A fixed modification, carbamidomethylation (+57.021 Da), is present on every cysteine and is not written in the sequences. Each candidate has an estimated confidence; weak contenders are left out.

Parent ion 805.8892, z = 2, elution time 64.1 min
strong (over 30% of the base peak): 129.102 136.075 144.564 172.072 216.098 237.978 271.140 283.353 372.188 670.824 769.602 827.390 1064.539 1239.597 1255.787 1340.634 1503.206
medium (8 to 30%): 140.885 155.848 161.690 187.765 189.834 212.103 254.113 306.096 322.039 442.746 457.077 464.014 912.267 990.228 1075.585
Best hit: NGVTPDSIEEMYKK
Estimated probability: 0.60
Other possibilities: NGVTPDTVEEMYKK, probability 0.30
Observed mass: 1609.764 Da
Interpreted peaks for the first candidate: 129.102 = y1-H2O, 271.140 = b3, 172.072 = b2, 372.188 = b4, 1239.597 = y10, 136.075 = immonium Y, 670.824 = y11^2, 827.390 = y6, 1340.634 = y11, 254.113 = b3-NH3

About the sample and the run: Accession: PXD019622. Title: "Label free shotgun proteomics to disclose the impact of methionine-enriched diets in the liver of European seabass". Sample species: Dicentrarchus labrax. Conditions of this sample: material: liver; time: 85 days of feeding. Proteins were cut into peptides with trypsin. Tandem mass spectra were obtained on Q Exactive.